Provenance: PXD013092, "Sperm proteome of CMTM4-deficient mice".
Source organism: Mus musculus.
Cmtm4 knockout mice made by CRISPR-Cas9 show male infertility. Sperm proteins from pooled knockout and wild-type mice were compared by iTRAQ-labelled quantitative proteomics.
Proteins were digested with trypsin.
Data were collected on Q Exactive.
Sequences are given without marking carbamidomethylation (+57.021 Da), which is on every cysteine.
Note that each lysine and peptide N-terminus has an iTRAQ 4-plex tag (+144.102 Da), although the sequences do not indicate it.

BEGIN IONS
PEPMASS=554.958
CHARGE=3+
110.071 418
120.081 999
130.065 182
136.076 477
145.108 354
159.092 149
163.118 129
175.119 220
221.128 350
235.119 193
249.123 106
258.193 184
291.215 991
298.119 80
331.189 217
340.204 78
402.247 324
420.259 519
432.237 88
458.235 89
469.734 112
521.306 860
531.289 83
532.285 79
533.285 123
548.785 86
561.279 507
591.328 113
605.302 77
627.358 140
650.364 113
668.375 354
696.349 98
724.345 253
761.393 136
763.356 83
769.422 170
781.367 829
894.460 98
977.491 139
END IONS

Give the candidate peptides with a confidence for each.
WTEYGLTFTEK [0.99]

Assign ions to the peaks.
120.081 = immonium F, 136.076 = immonium Y, 145.108 = intact tag, 159.092 = immonium W, 221.128 = TF-CO internal, 249.123 = TF internal, 291.215 = y1, 331.189 = b1, 402.247 = y2-H2O, 420.259 = y2, 432.237 = b2, 521.306 = y3, 533.285 = a3, 561.279 = b3, 650.364 = y4-H2O, 668.375 = y4, 696.349 = a4, 724.345 = b4, 763.356 = b5-H2O, 769.422 = y5, 781.367 = b5, 977.491 = b7-H2O

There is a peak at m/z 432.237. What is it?
m/z 432.237 is assigned as b2, that is, the first 2 residues (WT), charge 1+.